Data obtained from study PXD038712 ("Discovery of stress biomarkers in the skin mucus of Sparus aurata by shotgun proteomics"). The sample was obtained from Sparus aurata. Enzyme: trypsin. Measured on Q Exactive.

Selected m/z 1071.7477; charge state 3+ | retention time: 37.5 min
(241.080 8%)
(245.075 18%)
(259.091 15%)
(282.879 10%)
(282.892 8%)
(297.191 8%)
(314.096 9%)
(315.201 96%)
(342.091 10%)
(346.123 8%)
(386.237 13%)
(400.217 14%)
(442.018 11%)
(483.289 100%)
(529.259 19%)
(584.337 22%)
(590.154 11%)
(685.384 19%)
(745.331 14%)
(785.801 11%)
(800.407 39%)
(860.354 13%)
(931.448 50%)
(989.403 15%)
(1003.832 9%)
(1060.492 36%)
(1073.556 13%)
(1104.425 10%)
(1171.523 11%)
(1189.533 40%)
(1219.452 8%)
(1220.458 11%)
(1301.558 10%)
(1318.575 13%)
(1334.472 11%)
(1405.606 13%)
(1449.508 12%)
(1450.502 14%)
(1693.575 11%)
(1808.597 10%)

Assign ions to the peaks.
241.080 internal EE-H2O | 245.075 internal ED | 259.091 internal EE | 297.191 y3-H2O | 315.201 y3 | 346.123 internal EES | 386.237 y4 | 400.217 b4 | 483.289 y5 | 529.259 b5 | 584.337 y6 | 685.384 y7 | 745.331 b7 | 800.407 y8 | 860.354 b8 | 931.448 y9 | 989.403 b9 | 1003.832 b18-H2O 2+ | 1060.492 y10 | 1104.425 b10 | 1171.523 y11-H2O | 1189.533 y11 | 1219.452 b11 | 1220.458 b11 13C | 1301.558 y12-NH3 | 1318.575 y12 | 1334.472 b12 | 1405.606 y13 | 1449.508 b13 | 1450.502 b13 13C | 1693.575 b15 | 1808.597 b16

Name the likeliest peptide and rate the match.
{"AAKEESEDEDDDDEDDSEEEMDTTPAPAK": "99%"}

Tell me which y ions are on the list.
y3, y4, y5, y6, y7, y8, y9, y10, y11, y12 and y13.